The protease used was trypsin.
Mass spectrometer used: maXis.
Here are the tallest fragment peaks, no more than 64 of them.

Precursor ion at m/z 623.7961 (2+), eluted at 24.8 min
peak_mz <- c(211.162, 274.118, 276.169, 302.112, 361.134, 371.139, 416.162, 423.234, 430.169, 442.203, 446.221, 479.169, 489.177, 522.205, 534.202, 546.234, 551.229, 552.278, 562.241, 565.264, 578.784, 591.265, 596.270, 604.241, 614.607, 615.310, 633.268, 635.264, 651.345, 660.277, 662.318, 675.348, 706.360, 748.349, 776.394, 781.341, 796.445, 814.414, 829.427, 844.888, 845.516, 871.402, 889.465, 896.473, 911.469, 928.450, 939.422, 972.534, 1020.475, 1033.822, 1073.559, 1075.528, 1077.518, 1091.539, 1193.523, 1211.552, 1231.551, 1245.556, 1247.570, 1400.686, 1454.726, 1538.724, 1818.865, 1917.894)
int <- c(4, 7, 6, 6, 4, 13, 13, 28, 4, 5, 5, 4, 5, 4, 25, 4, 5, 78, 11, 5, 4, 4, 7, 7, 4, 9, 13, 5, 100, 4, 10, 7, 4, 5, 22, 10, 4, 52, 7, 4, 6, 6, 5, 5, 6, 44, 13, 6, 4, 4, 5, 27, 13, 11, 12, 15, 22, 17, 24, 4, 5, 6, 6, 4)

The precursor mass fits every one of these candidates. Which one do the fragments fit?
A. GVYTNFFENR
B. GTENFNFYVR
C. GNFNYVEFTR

C - GNFNYVEFTR. Matched b and y ions: 1 for A, 0 for B and 7 for C.

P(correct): 99%
Ion assignments: y2 276.169, b3-NH3 302.112, b4-NH3 416.162, y3 423.234, y4 552.278, y5 651.345, y6 814.414, y7 928.450, y8 1075.528